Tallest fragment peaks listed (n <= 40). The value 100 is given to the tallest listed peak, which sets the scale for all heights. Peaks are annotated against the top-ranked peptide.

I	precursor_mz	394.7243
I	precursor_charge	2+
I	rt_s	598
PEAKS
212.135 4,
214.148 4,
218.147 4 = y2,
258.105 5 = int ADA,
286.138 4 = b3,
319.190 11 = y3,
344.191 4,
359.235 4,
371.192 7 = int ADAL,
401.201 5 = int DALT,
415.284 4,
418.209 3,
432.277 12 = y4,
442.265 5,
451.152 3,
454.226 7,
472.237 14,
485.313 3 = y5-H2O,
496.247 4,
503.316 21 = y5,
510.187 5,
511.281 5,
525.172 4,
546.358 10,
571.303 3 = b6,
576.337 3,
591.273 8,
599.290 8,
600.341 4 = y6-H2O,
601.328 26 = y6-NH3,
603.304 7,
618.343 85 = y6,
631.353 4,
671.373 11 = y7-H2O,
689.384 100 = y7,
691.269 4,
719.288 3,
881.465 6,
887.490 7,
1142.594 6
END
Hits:
* VADALTKA - 99%
Intensity explained: 69%; Backbone bonds with an ion: 6 of 7; Termini: one end was not made by the enzyme; Residues the ladder does not order: K7-A8

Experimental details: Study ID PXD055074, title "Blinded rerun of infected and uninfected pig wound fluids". The sample is from Sus scrofa domesticus. The sample: material: wound fluid from dressing; time: 24 hours post infection (day 1); extract: endogenous peptides (30 kDa filtrate). The protease here was trypsin. Instrument | timsTOF HT.